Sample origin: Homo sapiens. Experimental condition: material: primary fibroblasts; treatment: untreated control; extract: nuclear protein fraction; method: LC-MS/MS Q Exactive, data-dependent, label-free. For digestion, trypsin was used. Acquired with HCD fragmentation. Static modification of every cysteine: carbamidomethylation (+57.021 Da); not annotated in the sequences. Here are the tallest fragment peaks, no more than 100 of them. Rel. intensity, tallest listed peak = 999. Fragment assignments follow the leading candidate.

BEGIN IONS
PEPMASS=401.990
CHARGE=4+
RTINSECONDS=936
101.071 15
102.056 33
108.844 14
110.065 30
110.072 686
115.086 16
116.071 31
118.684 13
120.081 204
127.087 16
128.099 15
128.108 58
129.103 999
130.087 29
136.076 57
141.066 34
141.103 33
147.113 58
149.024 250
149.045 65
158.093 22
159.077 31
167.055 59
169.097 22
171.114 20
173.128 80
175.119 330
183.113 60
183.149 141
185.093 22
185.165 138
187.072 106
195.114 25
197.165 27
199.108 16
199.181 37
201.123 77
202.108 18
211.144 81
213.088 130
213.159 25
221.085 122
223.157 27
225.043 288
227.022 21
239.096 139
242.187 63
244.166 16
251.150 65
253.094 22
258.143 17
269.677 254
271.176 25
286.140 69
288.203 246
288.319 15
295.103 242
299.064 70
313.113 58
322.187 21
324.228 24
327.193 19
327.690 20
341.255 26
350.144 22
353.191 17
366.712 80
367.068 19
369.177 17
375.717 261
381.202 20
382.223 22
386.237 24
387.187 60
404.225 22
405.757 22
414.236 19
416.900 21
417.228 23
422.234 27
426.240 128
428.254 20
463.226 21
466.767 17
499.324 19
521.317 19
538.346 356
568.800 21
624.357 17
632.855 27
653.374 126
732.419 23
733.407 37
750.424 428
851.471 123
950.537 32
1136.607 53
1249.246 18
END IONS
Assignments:
175.119: y1 +R
288.203: y2 +I
538.346: y4 +HL
269.677: y4^2
653.374: y5 +D
327.193: y5^2
750.424: y6 +P
375.717: y6^2
851.471: y7 +T
426.240: y7^2
950.537: y8 +V
1136.607: y10 +GE
632.855: y11^2 +K
422.234: y11^3
341.255: b3 +KVL
158.093: y1-NH3
271.176: y2-NH3
521.317: y4-NH3
732.419: y6-H2O
733.407: y6-NH3
366.712: y6-H2O^2
466.767: y8-H2O^2
211.144: b2-NH3
324.228: b3-NH3
159.077: internal GE-CO
171.114: internal TP-CO
173.128: internal VT-CO
183.113: internal VT-H2O
185.093: internal PD-CO
185.165: internal VL-CO
187.072: internal GE
199.108: internal TP
201.123: internal VT
213.088: internal PD
213.159: internal VL
223.157: internal HL-CO
242.187: internal LK
251.150: internal HL
253.094: internal DH
286.140: internal GEV
350.144: internal PDH
387.187: internal GEVT
414.236: internal KGEV
428.254: internal LKGE
102.056: E immonium
110.072: H immonium
Rank 1: KVLKGEVTPDHLIR - 0.90
Modified residues: none; Cleavages seen: 9 of 13; Source protein: PHD finger protein 3 (PHF3, Q92576); Location: 999-1012; Taxon: Homo sapiens